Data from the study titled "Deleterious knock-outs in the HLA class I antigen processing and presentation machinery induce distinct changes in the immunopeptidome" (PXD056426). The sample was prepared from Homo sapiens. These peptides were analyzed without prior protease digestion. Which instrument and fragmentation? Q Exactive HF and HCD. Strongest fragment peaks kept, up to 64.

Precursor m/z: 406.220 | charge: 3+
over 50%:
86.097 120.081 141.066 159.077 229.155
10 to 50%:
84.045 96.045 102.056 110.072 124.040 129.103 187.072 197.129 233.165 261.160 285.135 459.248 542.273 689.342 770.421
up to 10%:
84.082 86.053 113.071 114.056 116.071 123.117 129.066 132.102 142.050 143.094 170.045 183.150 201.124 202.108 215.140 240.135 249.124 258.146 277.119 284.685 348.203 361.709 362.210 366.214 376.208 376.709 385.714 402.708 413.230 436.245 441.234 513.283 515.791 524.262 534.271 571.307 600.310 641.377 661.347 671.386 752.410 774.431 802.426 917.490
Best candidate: GEIFEKFHPI (confidence 99%)
Molecular formula: C59H85N13O15
Theoretical neutral mass: 1215.6288 Da
Matched intensity: 71%
Cleavages seen: 8 of 9
Protein: NADH dehydrogenase [ubiquinone] 1 subunit C2 (NDUFC2, O95298)
Location: 109-118
Taxon: Homo sapiens
Residues whose order the peaks leave open: G1-E2
Explained peaks:
ion	m/z
immonium E-H2O	84.045
immonium K-NH3	84.082
immonium L/I	86.097
immonium E	102.056
immonium H	110.072
immonium F	120.081
y1	132.102
a2	159.077
b2	187.072
y2	229.155
internal IF-CO	233.165
internal EK-H2O	240.135
internal FE-CO	249.124
internal EK	258.146
internal IF	261.160
internal FE	277.119
internal FH	285.135
y3-H2O	348.203
y3	366.214
y6-H2O++	376.709
y6++	385.714
internal KFH	413.230
y7++	459.248
y4	513.283
y8++	515.791
b9-H2O++	534.271
internal EKFH	542.273
y9-H2O++	571.307
y5	641.377
y6-H2O	752.410
y6	770.421
y7	917.490